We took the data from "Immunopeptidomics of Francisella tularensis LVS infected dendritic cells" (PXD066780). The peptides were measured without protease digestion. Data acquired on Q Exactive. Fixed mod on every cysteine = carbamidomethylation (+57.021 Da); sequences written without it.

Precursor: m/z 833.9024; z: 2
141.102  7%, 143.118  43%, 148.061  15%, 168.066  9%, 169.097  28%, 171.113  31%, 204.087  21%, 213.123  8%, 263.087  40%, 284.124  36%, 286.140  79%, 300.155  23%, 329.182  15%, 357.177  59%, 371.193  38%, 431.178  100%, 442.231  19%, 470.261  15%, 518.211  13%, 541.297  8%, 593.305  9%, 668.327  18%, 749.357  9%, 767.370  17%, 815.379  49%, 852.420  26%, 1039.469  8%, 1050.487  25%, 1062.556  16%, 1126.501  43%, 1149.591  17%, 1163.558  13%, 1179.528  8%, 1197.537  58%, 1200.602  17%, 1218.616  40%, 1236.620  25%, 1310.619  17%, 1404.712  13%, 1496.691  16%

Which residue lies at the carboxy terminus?
E = glutamate.

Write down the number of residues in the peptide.
17 residues long.

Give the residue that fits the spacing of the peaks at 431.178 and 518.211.
Gap of 87.033 observed, consistent with residue mass 87.032 for serine (S).

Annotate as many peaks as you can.
148.06: y1 +E, 263.09: y2 +D, 431.18: y4 +PA, 518.21: y5 +S, 815.38: y8 +PLS, 1039.47: y10 +SH, 1126.50: y11 +S, 1197.54: y12 +A, 1310.62: y13 +L, 1496.69: y15 +DA, 171.11: b2 +AV, 286.14: b3 +D, 357.18: b4 +A, 470.26: b5 +L, 541.30: b6 +A, 852.42: b9 +SSH, 1062.56: b11 +PL, 1149.59: b12 +S, 1236.62: b13 +S, 1404.71: b15 +PA, 1179.53: y12-H2O, 1218.62: b13-H2O, 143.12: a2, 329.18: a4, 141.10: internal PA-CO, 169.10: internal PA, 284.12: internal PAD, 300.16: internal DAL, 371.19: internal DALA

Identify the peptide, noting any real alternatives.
{"AVDALASSHPLSSPADE": "very high"}

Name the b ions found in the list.
b2, b3, b4, b5, b6, b9, b11, b12, b13 and b15.

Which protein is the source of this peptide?
Aminopeptidase N (Anpep, P97449, Mus musculus), residues 444 to 460.